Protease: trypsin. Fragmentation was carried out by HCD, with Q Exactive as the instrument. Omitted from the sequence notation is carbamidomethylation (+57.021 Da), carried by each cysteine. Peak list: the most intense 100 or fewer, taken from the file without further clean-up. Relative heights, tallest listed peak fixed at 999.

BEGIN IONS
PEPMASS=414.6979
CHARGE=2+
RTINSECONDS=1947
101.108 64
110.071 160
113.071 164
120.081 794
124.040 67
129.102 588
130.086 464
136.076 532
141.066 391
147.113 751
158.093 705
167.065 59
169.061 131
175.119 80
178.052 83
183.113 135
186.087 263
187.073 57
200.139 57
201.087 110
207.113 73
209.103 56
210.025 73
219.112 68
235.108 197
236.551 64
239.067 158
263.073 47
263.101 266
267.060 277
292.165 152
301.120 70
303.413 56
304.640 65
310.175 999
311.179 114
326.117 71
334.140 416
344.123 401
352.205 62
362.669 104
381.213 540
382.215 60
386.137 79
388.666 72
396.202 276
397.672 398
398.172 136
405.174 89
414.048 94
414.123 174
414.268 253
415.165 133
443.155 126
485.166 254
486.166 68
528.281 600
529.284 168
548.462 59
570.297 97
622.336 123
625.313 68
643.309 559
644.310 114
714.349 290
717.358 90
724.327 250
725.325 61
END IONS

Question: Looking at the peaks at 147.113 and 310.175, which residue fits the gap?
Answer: The distance between the peaks is 163.062, which fits the residue mass of tyrosine (Y), 163.063.

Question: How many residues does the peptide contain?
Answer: It has 7 residues.

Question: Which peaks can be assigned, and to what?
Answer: 147.113 y1 +K, 310.175 y2 +Y, 381.213 y3 +A, 528.281 y4 +F, 643.309 y5 +D, 714.349 y6 +A, 186.087 b2 +NA, 129.102 y1-H2O, 130.086 y1-NH3, 292.165 y2-H2O, 169.061 b2-NH3, 158.093 a2, 187.073 int AD, 207.113 int AY-CO, 219.112 int FA, 235.108 int AY, 263.101 int DF, 334.140 int ADF, 405.174 int ADFA, 101.108 imm K, 120.081 imm F, 136.076 imm Y, 311.179 y2 iso1, 382.215 y3 iso1, 529.284 y4 iso1, 644.310 y5 iso1

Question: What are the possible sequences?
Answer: NADFAYK - 99%

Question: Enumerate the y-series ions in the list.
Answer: y1, y2, y3, y4, y5 and y6.

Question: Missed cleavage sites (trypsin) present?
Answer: There are none.